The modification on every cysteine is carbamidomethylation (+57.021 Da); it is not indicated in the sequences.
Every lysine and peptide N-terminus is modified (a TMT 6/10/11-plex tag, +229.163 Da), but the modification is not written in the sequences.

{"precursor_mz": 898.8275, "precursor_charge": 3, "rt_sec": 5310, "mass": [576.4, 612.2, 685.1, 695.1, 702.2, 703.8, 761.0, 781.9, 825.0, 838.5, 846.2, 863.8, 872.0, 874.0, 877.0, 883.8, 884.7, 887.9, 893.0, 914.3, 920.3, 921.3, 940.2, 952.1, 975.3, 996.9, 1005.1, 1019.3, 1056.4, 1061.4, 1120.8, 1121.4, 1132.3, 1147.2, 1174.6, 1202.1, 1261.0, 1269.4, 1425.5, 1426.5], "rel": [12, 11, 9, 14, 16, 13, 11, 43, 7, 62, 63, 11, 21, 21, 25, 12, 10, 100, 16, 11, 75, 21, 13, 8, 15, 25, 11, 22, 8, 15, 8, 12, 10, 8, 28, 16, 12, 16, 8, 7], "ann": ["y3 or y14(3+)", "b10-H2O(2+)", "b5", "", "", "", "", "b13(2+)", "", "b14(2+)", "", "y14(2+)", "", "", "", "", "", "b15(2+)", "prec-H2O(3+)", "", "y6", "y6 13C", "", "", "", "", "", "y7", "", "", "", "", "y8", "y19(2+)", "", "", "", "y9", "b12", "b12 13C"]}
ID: GDGIIWPTTAALHLVPCSAEK (0.90)
PTMs: only the fixed ones
Molecular formula: C116[13C]8H198N28[15N]2O34S
Intensity explained: 52%
From protein: Protein arginine N-methyltransferase 2 (Prmt2, Q9R144)
Organism: Mus musculus
Measured neutral mass: 2693.461 Da
Residues the ladder does not order: G1-D2, G3-I5, W6-P7, T8-L12, P16-K21

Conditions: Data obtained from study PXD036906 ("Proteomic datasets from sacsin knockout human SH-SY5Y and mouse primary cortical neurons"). Sample organism: Mus musculus. Proteolysis was carried out with trypsin. Note that fragmentation was by CID. Fragments were measured at unit resolution, so match them within 0.5 m/z.